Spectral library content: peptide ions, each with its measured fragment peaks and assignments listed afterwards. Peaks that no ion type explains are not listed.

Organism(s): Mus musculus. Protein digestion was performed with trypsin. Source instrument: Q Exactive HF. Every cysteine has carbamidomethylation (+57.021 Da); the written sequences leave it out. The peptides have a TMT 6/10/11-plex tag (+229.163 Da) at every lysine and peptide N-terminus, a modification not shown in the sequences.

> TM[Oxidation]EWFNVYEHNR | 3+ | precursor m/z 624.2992
102.056 12 imm(E)
110.072 57 imm(H)
112.087 5 imm(R-NH3)
120.081 100 imm(F)
136.076 28 imm(Y)
158.093 6 y1-NH3
159.092 88 imm(W)
175.119 28 y1
213.614 4 y3(2+)
230.171 59 tag ion
249.099 7 int EH-H2O
252.109 10 int HN
262.119 5 int FN
267.109 9 int EH
272.136 8 y2-NH3
289.162 11 y2
303.223 5 a1
331.218 21 b1
414.256 14 b2-CH4SO
426.221 33 y3
430.173 7 int YEH
478.254 19 b2
537.254 5 y4-H2O
543.298 46 b3-CH4SO
555.264 20 y4
579.302 18 a3
607.297 57 b3
701.302 4 y5-NH3
718.326 33 y5
729.378 17 b4-CH4SO
765.382 11 a4
793.377 19 b4
817.395 11 y6
876.447 6 b5-CH4SO
914.417 5 y7-NH3
931.439 13 y7
940.446 6 b5
990.491 11 b6-CH4SO
1078.506 5 y8
How sure: 99%